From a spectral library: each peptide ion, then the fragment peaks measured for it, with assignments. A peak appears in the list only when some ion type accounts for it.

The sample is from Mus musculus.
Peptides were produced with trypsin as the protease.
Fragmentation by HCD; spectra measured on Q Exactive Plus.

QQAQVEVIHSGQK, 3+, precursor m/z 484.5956
Mz 101.072 Int 244 = a1
Mz 102.056 Int 232 = imm E
Mz 110.072 Int 999 = imm H
Mz 129.103 Int 396 = y1-H2O
Mz 130.087 Int 131 = y1-NH3
Mz 147.113 Int 250 = y1
Mz 200.103 Int 351 = internal QA
Mz 201.123 Int 160 = internal VE-CO
Mz 229.119 Int 239 = internal VE
Mz 239.114 Int 106 = b2-H2O
Mz 240.098 Int 589 = b2-NH3
Mz 251.151 Int 45 = internal IH
Mz 257.125 Int 69 = b2
Mz 278.647 Int 279 = y5 2+
Mz 299.172 Int 45 = internal AQV
Mz 311.134 Int 258 = b3-NH3
Mz 328.161 Int 122 = b3
Mz 332.194 Int 85 = y3
Mz 335.189 Int 118 = y6 2+
Mz 384.725 Int 51 = y7 2+
Mz 419.226 Int 359 = y4
Mz 438.210 Int 181 = b4-H2O
Mz 440.240 Int 190 = y8-H2O 2+
Mz 449.243 Int 134 = y8 2+
Mz 478.588 Int 180 = precursor-H2O 3+
Mz 498.779 Int 219 = y9 2+
Mz 537.277 Int 135 = b5-H2O
Mz 538.276 Int 153 = y5-H2O
Mz 553.800 Int 127 = y10-H2O 2+
Mz 554.299 Int 225 = y10-NH3 2+
Mz 556.287 Int 555 = y5
Mz 598.326 Int 68 = y11 2+
Mz 653.335 Int 40 = b12 2+
Mz 666.322 Int 217 = b6-H2O
Mz 669.369 Int 378 = y6
Mz 765.391 Int 195 = b7-H2O
Mz 768.437 Int 269 = y7
Mz 897.482 Int 261 = y8
Reliability: secure

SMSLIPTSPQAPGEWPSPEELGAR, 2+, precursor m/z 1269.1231
Mz 175.120 Int 69 = y1
Mz 191.085 Int 60 = a2
Mz 219.080 Int 150 = b2
Mz 288.102 Int 301 = b3-H2O
Mz 297.154 Int 111 = internal PQA
Mz 306.112 Int 226 = b3
Mz 401.185 Int 444 = b4-H2O
Mz 416.260 Int 86 = y4
Mz 419.200 Int 305 = b4
Mz 532.283 Int 112 = b5
Mz 582.288 Int 214 = internal PTSPQA
Mz 771.397 Int 147 = y7
Mz 955.480 Int 213 = y9
Mz 1003.496 Int 133 = y19 2+
Mz 1141.558 Int 148 = y10
Mz 1424.690 Int 397 = y13
Mz 1425.692 Int 424 = y13 isotope
Mz 1495.722 Int 81 = y14
Mz 1720.824 Int 490 = y16
Mz 2005.983 Int 999 = y19
Reliability: secure

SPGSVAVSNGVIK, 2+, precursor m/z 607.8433
Mz 84.081 Int 85 = imm K-NH3
Mz 86.097 Int 488 = imm L/I
Mz 87.056 Int 38 = imm N
Mz 127.087 Int 41 = internal PG-CO
Mz 129.103 Int 246 = y1-H2O
Mz 130.087 Int 92 = y1-NH3
Mz 145.061 Int 38 = internal GS
Mz 147.113 Int 234 = y1
Mz 155.082 Int 132 = internal PG
Mz 157.098 Int 616 = a2
Mz 171.113 Int 46 = internal VA
Mz 185.092 Int 408 = b2
Mz 187.108 Int 43 = internal SV
Mz 214.119 Int 40 = a3
Mz 224.103 Int 210 = b3-H2O
Mz 226.119 Int 52 = internal GSV-H2O
Mz 242.114 Int 401 = b3
Mz 242.187 Int 36 = y2-H2O
Mz 244.130 Int 34 = internal GSV
Mz 258.145 Int 39 = internal SVA
Mz 260.197 Int 210 = y2
Mz 271.140 Int 40 = internal NGV
Mz 301.151 Int 95 = a4
Mz 311.136 Int 303 = b4-H2O
Mz 315.168 Int 50 = internal GSVA
Mz 329.146 Int 305 = b4
Mz 341.181 Int 60 = internal PGSV
Mz 358.173 Int 74 = internal VSNG
Mz 400.221 Int 108 = a5
Mz 410.204 Int 277 = b5-H2O
Mz 412.221 Int 43 = internal PGSVA
Mz 416.285 Int 40 = y4
Mz 428.212 Int 159 = b5
Mz 471.259 Int 36 = a6
Mz 481.241 Int 125 = b6-H2O
Mz 499.252 Int 89 = b6
Mz 530.329 Int 92 = y5
Mz 555.318 Int 92 = y12-H2O 2+
Mz 564.327 Int 278 = y12 2+
Mz 580.312 Int 45 = b7-H2O
Mz 598.833 Int 75 = precursor-H2O 2+
Mz 617.363 Int 372 = y6
Mz 716.432 Int 440 = y7
Mz 787.469 Int 999 = y8
Mz 886.539 Int 350 = y9
Mz 973.568 Int 225 = y10
Mz 1030.591 Int 472 = y11
Reliability: secure